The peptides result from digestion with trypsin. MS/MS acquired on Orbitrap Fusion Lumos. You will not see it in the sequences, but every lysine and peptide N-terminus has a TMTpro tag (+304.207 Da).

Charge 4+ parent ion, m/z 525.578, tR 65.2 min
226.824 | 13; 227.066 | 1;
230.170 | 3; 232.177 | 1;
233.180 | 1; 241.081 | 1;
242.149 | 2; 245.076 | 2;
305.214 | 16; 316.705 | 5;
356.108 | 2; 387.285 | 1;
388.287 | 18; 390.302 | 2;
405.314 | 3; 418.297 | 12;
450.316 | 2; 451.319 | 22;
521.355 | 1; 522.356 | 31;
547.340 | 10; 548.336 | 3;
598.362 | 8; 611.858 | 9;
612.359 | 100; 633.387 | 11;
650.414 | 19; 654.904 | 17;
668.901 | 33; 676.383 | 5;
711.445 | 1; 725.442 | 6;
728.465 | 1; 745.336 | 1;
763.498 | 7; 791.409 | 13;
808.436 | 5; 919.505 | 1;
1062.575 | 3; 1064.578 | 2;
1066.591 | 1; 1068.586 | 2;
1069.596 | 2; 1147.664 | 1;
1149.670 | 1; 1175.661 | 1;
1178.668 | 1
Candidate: IEEDKILQAK, probability 99%
Elemental formula: C76[13C]21H166N16[15N]6O27; Calculated mass: 2098.2819 Da
Matched peaks: 612.36 b5++, 668.90 b6++, 522.36 y2+, 451.32 y1+, 650.41 y3+, 305.21 tag ion, 791.41 b4+, 418.30 b1+, 633.39 y3-NH3+, 547.34 b2+, 763.50 y4+, 725.44 b7++, 676.38 b3+, 548.34 int DK, 242.15 int LQ, 245.08 int ED, 390.30 a1+, 227.07 int ED-H2O